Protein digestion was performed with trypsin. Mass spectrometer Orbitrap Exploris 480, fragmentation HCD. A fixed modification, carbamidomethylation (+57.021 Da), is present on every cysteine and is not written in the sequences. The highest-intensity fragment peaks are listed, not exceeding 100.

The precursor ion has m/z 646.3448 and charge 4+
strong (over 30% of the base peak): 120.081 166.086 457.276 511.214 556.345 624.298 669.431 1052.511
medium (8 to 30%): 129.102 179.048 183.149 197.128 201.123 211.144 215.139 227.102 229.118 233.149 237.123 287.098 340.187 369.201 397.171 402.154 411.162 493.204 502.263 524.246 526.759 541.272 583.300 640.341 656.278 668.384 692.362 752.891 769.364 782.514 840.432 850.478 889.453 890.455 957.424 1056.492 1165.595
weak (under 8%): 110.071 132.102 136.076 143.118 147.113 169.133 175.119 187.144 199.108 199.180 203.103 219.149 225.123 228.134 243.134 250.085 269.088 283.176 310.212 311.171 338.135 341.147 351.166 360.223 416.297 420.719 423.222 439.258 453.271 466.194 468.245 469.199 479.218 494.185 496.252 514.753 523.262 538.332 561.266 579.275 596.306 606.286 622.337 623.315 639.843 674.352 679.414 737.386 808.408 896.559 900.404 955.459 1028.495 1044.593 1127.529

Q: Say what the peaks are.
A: y_1 +R (175.119), y_3 +LK (416.297), y_5 +HD (668.384), y_7 +GD (840.432), y_7^2 (420.719), y_8 +D (955.459), y_9 +P (1052.511), y_9^2 (526.759), y_10 +L (1165.595), y_10^2 (583.300), y_11^2 +I (639.843), y_13^2 +PE (752.891), y_13^3 (502.263), b_5 (541.272), b_6 +V (640.341), b_7 +P (737.386), b_8 +I (850.478), y_14-H2O^2 (808.408), b_4-NH3 (411.162), b_5-H2O (523.262), b_5-NH3 (524.246), b_6-NH3 (623.315), internal IVP (310.212), internal PEI (340.187), internal PIVE (439.258), internal PEIL (453.271), imm H (110.071)

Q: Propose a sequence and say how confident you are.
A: {"QQNGIVPIVEPEILPDGDHDLKR": "99%"}

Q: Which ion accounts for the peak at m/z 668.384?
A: m/z 668.384 = y_5; the last 5 residues (HDLKR), charge 1+.

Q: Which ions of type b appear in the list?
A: b5, b6, b7 and b8.

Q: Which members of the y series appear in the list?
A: y1, y3, y5, y7, y8, y9, y10, y11 and y13.

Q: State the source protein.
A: Fructose-bisphosphate aldolase (ALDOC, A0A3S5ZPB0), residues 325 to 347 (shared; other genes: 1).